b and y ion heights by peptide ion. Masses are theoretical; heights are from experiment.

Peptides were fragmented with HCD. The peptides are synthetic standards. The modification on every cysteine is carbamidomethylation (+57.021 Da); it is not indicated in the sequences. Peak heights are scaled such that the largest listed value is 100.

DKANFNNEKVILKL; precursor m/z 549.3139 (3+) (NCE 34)
[260.197,100] y(2),
[132.102,47] y(1),
[580.788,38] b(10)^2+,
[244.129,36] b(2),
[373.281,28] y(3),
[637.330,28] b(11)^2+,
[701.906,26] y(12)^2+,
[315.166,19] b(3),
[486.365,19] y(4),
[585.433,16] y(5),
[933.406,15] b(8),
[576.278,14] b(5),
[666.388,14] y(11)^2+,
[429.209,12] b(4),
[713.528,12] y(6),
[609.366,11] y(10)^2+,
[690.321,11] b(6),
[693.872,11] b(12)^2+,
[1061.501,9] b(9),
[531.254,8] b(9)^2+,
[535.832,7] y(9)^2+,
[804.363,7] b(7),
[1160.569,5] b(10),
[842.571,4] y(7),
[1070.657,4] y(9),
[1273.654,4] b(11),
[402.685,3] b(7)^2+,
[757.920,3] b(13)^2+,
[956.614,3] y(8),
[1217.725,3] y(10),
[357.268,1] y(6)^2+

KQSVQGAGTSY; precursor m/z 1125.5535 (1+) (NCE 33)
[699.378,100] b(7),
[571.320,88] b(5),
[683.299,75] y(7),
[944.480,70] b(10),
[857.448,59] b(9),
[257.161,40] b(2),
[443.261,34] b(4),
[756.400,30] b(8)

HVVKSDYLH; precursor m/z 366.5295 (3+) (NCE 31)
[156.077,100] y(1),
[237.135,42] b(2),
[269.161,15] y(2),
[336.203,15] b(3),
[634.283,13] y(5),
[432.224,10] y(3),
[547.251,10] y(4),
[276.169,6] b(5)^2+,
[333.682,6] b(6)^2+,
[381.693,6] y(6)^2+,
[480.761,4] y(8)^2+,
[762.378,4] y(6),
[431.227,3] y(7)^2+,
[415.214,2] b(7)^2+,
[464.298,2] b(4),
[471.756,2] b(8)^2+,
[666.357,2] b(6),
[551.330,1] b(5),
[861.446,1] y(7)